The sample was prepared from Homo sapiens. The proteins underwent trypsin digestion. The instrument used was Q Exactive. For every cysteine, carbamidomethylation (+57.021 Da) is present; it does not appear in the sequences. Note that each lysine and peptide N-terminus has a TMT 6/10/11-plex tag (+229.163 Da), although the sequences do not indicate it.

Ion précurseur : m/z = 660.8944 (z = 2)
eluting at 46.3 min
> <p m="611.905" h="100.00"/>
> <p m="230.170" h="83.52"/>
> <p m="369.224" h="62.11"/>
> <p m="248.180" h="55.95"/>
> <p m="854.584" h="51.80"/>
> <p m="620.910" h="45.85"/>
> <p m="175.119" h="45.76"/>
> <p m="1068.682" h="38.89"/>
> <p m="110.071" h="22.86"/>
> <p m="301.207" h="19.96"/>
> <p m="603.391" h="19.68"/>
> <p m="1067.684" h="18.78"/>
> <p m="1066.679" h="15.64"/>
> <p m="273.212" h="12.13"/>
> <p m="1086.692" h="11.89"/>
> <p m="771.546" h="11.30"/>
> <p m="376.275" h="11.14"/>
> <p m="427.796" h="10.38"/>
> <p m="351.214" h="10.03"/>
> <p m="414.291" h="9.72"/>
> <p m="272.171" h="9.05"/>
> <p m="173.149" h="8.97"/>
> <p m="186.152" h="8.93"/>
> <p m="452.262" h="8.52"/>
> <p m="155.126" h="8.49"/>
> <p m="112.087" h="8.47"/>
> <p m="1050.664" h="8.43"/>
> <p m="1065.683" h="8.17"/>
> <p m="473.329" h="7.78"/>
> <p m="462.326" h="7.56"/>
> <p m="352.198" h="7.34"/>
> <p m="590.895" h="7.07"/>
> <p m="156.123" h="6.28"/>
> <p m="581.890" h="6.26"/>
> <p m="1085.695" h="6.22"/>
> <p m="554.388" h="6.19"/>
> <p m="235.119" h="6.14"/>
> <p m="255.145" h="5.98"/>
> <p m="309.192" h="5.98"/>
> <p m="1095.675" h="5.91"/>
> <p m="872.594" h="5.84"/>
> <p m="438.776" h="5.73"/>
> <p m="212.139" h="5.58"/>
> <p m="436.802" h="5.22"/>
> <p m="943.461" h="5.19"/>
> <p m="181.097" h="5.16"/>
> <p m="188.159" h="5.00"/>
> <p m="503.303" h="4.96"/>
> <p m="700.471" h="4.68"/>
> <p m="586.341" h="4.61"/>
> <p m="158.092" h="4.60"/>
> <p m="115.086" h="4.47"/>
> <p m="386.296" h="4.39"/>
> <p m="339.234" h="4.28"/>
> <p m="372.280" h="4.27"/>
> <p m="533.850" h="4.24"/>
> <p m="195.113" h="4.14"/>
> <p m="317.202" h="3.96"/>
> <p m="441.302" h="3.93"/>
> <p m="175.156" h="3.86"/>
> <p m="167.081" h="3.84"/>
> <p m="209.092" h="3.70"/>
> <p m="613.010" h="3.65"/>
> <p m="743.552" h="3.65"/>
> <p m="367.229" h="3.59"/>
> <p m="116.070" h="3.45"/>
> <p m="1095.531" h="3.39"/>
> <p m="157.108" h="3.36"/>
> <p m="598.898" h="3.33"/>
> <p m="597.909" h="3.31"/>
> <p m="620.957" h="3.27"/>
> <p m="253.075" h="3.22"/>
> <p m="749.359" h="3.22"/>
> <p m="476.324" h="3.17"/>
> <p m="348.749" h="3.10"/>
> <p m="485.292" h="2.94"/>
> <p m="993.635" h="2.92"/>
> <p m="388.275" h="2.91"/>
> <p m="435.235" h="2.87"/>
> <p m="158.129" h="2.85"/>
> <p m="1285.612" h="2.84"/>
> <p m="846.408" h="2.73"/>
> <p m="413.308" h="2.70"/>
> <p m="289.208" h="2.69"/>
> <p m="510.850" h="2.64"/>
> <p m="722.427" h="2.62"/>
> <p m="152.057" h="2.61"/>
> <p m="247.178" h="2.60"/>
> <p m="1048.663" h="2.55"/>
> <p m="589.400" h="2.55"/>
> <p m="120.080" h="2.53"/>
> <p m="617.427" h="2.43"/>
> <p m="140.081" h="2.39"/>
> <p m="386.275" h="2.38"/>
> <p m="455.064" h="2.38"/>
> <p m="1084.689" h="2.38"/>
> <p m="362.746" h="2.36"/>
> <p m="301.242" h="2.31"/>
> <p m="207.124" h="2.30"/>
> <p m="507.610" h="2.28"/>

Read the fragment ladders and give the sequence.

A neutral mass of 1319.774 Da follows from the precursor at m/z 660.8944 with charge 2+.

y ladder from the C-terminus, baseline water + proton = 19.018:
y1 175.119: +156.101 = R
y2 272.171: +97.052 = P
y3 369.224: +97.053 = P
MH+ exceeds the last y ion by 951.56, corresponding to unidentified residues

b ladder from the N-terminus, baseline proton = 1.007:
b1 301.207: +300.200 = A with the terminal +229.16
b2 414.291: +113.084 = L/I
b3 771.546: +357.255 = K(+229.16)

From b 771.546, y 369.224 and the neutral mass: 181.02 = T(+79.97)

The matched peptide reads ALKT[Phospho]PPR and has a calculated mass of 1319.773 Da. The steps do not tell L from I, so the letters chosen there are not shown by the ladders.

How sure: 99%
Peaks accounted for: 175.119 = y1 | 272.171 = y2 | 369.224 = y3 | 301.207 = b1 | 414.291 = b2 | 771.546 = b3 | 157.108 = y1-18 | 158.092 = y1-17 | 255.145 = y2-17 | 351.214 = y3-18 | 352.198 = y3-17 | 452.262 = y4-98 | 854.584 = b4-98 | 427.796 = b4-98(2+) | 476.324 = b5-98(2+) | 273.212 = a1 | 386.296 = a2 | 743.552 = a3 | 611.905 = precursor-98(2+) | 112.087 = immonium R-17 | 230.170 = whole tag